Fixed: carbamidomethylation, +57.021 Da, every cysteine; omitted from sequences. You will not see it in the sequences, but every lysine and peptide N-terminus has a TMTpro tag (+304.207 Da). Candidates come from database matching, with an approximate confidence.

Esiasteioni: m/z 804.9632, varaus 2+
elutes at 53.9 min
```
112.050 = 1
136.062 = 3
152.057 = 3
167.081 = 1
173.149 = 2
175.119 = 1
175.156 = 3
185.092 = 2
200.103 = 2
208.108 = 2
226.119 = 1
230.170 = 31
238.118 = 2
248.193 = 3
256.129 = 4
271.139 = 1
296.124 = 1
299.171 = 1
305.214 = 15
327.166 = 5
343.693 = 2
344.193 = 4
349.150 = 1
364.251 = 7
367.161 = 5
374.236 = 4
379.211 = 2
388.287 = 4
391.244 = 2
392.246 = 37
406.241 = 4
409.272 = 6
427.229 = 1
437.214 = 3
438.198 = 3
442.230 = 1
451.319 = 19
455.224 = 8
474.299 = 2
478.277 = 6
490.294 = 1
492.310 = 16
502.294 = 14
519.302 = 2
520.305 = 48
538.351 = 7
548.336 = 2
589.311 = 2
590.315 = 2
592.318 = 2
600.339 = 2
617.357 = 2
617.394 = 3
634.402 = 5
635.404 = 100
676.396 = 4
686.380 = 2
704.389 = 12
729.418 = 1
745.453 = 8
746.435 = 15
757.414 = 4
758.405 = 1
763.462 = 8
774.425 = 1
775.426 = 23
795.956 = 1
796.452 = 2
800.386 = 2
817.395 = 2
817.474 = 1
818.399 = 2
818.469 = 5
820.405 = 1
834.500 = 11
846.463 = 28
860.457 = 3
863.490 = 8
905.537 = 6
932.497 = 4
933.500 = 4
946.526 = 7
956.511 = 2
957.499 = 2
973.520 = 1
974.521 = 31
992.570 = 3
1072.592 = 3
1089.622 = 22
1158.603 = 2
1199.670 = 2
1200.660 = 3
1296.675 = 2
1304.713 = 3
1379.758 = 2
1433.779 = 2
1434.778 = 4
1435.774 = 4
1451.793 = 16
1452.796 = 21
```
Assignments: 451.32 is y1 | 538.35 is y2 | 635.40 is y3 | 763.46 is y4 | 834.50 is y5 | 905.54 is y6 | 992.57 is y7 | 1089.62 is y8 | 392.25 is b1 | 520.31 is b2 | 617.36 is b3 | 704.39 is b4 | 775.43 is b5 | 846.46 is b6 | 974.52 is b7 | 1158.60 is b9 | 617.39 is y3-18 | 745.45 is y4-18 | 746.44 is y4-17 | 817.47 is y5-17 | 1072.59 is y8-17 | 1199.67 is y9-18 | 1200.66 is y9-17 | 502.29 is b2-18 | 686.38 is b4-18 | 757.41 is b5-18 | 758.41 is b5-17 | 956.51 is b7-18 | 957.50 is b7-17 | 364.25 is a1 | 492.31 is a2 | 676.40 is a4 | 818.47 is a6 | 946.53 is a7 | 795.96 is precursor-18(2+) | 796.45 is precursor-17(2+) | 167.08 is internal PS-18 | 185.09 is internal PS | 200.10 is internal AQ | 226.12 is internal QP | 238.12 is internal PSA-18 | 256.13 is internal PSA | 271.14 is internal AAQ | 327.17 is internal PSAA | 455.22 is internal PSAAQ | 305.21 is cleaved tag
Proposed peptides:
1. SQPSAAQPSK [high]
Modifications: only the fixed ones; Elemental formula: C57[13C]14H119N15[15N]4O22; Calculated monoisotopic mass: 1607.9128 Da; Explained intensity: 71%; Backbone bonds with an ion: 9 of 9; Protein match: Synaptopodin-2 (SYNPO2, Q9UMS6); Measured neutral mass: 1607.912 Da; Order not fixed by the main ion series: none

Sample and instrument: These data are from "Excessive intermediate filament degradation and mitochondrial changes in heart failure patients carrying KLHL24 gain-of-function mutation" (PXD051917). Material from Homo sapiens was analysed. The protease here was trypsin. MS/MS on Orbitrap Exploris 480, fragmentation by HCD.